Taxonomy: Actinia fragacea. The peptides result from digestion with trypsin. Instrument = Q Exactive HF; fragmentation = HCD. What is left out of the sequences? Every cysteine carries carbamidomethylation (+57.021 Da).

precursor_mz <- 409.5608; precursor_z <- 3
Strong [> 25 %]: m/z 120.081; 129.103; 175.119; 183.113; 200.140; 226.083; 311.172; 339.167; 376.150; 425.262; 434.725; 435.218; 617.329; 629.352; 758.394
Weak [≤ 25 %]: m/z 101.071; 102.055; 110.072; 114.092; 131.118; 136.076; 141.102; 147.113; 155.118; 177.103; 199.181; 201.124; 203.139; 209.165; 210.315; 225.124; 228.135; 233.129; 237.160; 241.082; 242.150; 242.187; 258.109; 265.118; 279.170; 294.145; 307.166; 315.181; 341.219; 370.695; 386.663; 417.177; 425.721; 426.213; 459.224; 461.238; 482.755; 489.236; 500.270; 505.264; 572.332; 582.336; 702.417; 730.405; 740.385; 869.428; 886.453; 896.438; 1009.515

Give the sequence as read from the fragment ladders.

In neutral form, the 3+ precursor at m/z 409.5608 has a mass of 1225.661 Da.

y series, C-terminal residue first, counted from water plus a proton (19.018):
y1 175.119: +156.101 = R
y3 425.262: +250.143 = a gap consistent with H + L/I
y4 572.332: +147.070 = F
y5 629.352: +57.020 = G
y6 758.394: +129.042 = E
y7 886.453: +128.059 = Q
Final y -> MH+: 340.21 = residues not identified by this step

b fragments, read from the N-terminus, starting with one proton (1.007):
b2 228.135: +227.128 = a gap consistent with A + R, or L/I + N, or Q + V
b3 341.219: +113.084 = L/I

That gives [227.128 Da]LQEGF[250.143 Da]R; these steps do not settle the rest. L stands for leucine or isoleucine, which have the same mass.

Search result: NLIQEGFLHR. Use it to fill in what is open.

NL accounts for the 227.128 gap (calc. 227.127).
LH accounts for the 250.143 gap (calc. 250.143).
Total: 1225.657 Da calculated, 1225.661 Da from the precursor.

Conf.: 0.99
Explained peaks: a2 200.140, immonium F 120.081, y6 758.394, y7-NH3 2+ 435.218, y5 629.352, y7-H2O 2+ 434.725, y1 175.119, y3 425.262, b2 228.135, int(IQ) 242.150, immonium H 110.072, y7-NH3 869.428, y7 886.453, y4 572.332, y6-H2O 740.385, y6-H2O 2+ 370.695, immonium E 102.055, y5 2+ 315.181, immonium Q 101.071, int(QE) 258.109, y8 2+ 500.270, b3 341.219